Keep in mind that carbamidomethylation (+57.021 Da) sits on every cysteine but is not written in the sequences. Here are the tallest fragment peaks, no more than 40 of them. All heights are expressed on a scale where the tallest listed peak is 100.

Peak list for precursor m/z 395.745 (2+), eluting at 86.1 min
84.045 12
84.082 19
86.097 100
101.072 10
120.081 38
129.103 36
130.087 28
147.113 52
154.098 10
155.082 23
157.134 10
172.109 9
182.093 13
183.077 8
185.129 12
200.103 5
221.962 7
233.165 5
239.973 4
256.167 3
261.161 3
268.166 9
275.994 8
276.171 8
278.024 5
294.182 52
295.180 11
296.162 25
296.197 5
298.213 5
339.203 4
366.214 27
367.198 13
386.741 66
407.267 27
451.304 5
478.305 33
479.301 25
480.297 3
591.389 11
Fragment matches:
m/z 147.113: y1 +K
m/z 294.182: y2 +F
m/z 407.267: y3 +L
m/z 478.305: y4 +A
m/z 591.389: y5 +L
m/z 296.197: y5++
m/z 200.103: b2 +QA
m/z 129.103: y1-H2O
m/z 130.087: y1-NH3
m/z 276.171: y2-H2O
m/z 182.093: b2-H2O
m/z 183.077: b2-NH3
m/z 295.180: b3-H2O
m/z 296.162: b3-NH3
m/z 366.214: b4-H2O
m/z 367.198: b4-NH3
m/z 479.301: b5-H2O
m/z 101.072: a1
m/z 172.109: a2
m/z 386.741: precursor-H2O++
m/z 157.134: internal AL-CO
m/z 185.129: internal AL
m/z 233.165: internal LF-CO
m/z 256.167: internal ALA
m/z 261.161: internal LF
m/z 298.213: internal LAL
m/z 84.045: Q-NH3 immonium
m/z 84.082: K-NH3 immonium
m/z 86.097: L/I immonium
m/z 120.081: F immonium
Putative peptide: QALALFK
Certainty: secure, 99%
Not ruled out: -
PTMs: none
Calculated mass: 789.4749 Da
Cleavages seen: 5 of 6
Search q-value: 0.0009
Precursor neutral mass: 789.475 Da

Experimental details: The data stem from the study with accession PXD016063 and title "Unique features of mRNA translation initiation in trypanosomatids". Species listed for the study: Leishmania tarentolae and Trypanosoma cruzi strain CL Brener. The study determines the cryo-EM structure of the 43S pre-initiation complex from Trypanosoma cruzi and compares features with mammals. Mass spectrometry identified the protein composition of purified initiation complexes, including a kinetoplastid-specific DDX60-like helicase. Proteins were proteolysed with trypsin. MS instrument: Q Exactive.